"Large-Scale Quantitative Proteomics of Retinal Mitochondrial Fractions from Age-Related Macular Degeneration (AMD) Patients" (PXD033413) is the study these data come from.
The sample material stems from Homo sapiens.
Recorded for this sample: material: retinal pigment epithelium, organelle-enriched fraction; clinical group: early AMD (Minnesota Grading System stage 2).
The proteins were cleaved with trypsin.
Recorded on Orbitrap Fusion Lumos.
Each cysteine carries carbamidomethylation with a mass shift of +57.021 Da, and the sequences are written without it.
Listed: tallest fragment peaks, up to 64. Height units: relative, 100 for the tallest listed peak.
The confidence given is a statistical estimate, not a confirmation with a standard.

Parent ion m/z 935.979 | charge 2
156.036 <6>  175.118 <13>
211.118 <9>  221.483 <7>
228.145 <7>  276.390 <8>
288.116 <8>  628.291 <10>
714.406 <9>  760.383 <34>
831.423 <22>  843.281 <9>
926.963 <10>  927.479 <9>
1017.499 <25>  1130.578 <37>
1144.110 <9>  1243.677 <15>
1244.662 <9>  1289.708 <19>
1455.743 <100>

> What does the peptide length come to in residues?
It contains 16 residues.

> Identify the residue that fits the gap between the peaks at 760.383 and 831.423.
The spacing comes out at 71.040. That corresponds to alanine (A), residue mass 71.037.

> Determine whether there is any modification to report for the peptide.
The answer is yes: acetylation on the N-terminus.

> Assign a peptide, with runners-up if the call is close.
[+42.0106]-SGTKPDILWAPHHVDR (0.99)

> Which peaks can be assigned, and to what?
175.118 = y1, 288.116 = b3, 628.291 = b6, 760.383 = y6, 831.423 = y7, 926.963 = prec-H2O++, 1017.499 = y8, 1130.578 = y9, 1243.677 = y10, 1455.743 = y12

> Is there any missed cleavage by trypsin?
The peptide contains none.

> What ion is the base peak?
What appears at m/z 1455.743 is y12, namely the last 12 residues (PDILWAPHHVDR), charge 1+.

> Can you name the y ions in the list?
y1, y6, y7, y8, y9, y10 and y12.